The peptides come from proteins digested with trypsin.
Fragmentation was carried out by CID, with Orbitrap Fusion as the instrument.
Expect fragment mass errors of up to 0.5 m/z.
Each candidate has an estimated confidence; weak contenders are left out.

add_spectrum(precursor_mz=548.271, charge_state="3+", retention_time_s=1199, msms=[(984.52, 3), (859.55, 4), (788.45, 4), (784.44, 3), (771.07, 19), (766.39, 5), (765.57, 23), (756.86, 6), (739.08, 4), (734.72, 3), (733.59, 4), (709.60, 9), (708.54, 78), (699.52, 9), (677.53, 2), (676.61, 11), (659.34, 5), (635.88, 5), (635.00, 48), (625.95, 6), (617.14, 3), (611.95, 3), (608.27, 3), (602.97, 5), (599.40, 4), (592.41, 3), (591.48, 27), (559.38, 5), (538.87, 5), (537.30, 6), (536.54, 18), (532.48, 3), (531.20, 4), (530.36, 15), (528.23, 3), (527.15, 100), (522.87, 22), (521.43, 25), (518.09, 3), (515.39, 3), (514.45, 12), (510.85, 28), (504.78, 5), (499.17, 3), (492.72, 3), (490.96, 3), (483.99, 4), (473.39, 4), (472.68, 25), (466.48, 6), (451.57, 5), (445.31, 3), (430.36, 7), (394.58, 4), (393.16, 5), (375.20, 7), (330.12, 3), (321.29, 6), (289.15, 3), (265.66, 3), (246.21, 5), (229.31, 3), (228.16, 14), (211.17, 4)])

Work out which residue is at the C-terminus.
Arginine, R.

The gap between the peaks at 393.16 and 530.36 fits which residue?
Observed difference: 137.20. Matching residue: histidine (H). Residue mass: 137.06.

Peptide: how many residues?
Peptide length = 14 residues.

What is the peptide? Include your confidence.
LNFSHGKAEEHM(+15.99)AR
Estimated confidence: 0.99
Other candidates: nothing close

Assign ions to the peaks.
211.17 b2-NH3+, 228.16 b2+, 246.21 y2+, 393.16 y3+, 430.36 y7++, 472.68 y12+++, 492.72 b9++, 510.85 y13+++, 522.87 y9++, 530.36 y4+, 531.20 y4+ isotope, 591.48 y10++, 599.40 b5+, 635.00 y11++, 659.34 y5+, 699.52 b12++ or y12-H2O++, 708.54 y12++, 765.57 y13++, 784.44 b7+, 788.45 y6+, 984.52 b9+

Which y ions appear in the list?
y2, y3, y4, y5, y6, y7, y9, y10, y11, y12 and y13.

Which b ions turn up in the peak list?
b2, b5, b7 and b9.